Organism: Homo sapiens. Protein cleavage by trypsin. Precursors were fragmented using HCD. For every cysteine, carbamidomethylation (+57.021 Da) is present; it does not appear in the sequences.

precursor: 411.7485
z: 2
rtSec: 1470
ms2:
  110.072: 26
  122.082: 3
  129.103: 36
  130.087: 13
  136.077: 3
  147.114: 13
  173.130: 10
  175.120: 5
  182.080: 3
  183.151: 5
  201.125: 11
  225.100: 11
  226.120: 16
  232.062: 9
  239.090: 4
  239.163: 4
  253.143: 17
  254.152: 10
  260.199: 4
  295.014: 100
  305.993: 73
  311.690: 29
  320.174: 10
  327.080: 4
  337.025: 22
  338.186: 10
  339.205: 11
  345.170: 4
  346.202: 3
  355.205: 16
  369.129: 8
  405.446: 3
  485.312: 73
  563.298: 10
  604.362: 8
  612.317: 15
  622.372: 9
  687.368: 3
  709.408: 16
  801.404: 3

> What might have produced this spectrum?
ISHPQIK (98%)

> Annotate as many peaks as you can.
110.072	imm. H
129.103	y1-H2O
130.087	y1-NH3
147.114	y1
173.130	a2
201.125	b2
225.100	int(SH)
226.120	int(PQ)
260.199	y2
311.690	y5++
320.174	b3-H2O
338.186	b3
339.205	int(PQI)
346.202	y6-H2O++
355.205	y6++
485.312	y4
563.298	b5
622.372	y5
709.408	y6

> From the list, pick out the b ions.
b2, b3 and b5.

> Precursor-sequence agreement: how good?
The m/z should be 411.7452 in theory, so the error is +7.9 ppm.

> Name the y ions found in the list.
y1, y2, y4, y5 and y6.

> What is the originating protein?
Interactor protein for cytohesin exchange factors 1 (IPCEF1, Q8WWN9), residues 110 to 116; the same sequence is also encoded elsewhere (other genes: 1).